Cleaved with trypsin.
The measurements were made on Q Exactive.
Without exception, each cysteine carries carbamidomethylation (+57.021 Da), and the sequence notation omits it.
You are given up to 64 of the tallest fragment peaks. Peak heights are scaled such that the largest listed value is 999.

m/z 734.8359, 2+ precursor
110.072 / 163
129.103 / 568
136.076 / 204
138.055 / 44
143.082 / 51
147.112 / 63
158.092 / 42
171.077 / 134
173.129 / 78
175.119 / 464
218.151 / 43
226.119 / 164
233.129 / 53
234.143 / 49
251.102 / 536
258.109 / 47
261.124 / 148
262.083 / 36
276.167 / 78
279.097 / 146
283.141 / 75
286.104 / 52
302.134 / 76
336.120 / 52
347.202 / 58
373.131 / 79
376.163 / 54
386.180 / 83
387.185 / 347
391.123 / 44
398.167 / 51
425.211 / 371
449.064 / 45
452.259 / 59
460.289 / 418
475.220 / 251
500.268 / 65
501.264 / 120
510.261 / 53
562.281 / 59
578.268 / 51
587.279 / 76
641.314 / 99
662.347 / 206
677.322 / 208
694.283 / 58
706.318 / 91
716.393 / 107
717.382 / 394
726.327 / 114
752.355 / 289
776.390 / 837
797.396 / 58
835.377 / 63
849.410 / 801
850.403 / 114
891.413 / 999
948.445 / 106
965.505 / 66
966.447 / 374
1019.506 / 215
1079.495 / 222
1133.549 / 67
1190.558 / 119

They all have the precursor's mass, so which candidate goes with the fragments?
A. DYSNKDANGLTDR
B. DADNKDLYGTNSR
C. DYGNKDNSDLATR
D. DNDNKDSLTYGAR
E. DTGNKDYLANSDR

C, DYGNKDNSDLATR.

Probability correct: 99%
Fragment ions:
Y immonium 136.076
y1-NH3+ 158.092
y1+ 175.119
a2+ 251.102
y2+ 276.167
b2+ 279.097
b3+ 336.120
y3+ 347.202
int. SDLA 387.185
y4+ 460.289
y9++ 510.261
b5+ 578.268
y11-NH3++ 587.279
y6+ 662.347
y12++ 677.322
prec-NH3++ 726.327
y7+ 776.390
y8+ 891.413
y9+ 1019.506
y10+ 1133.549
y11+ 1190.558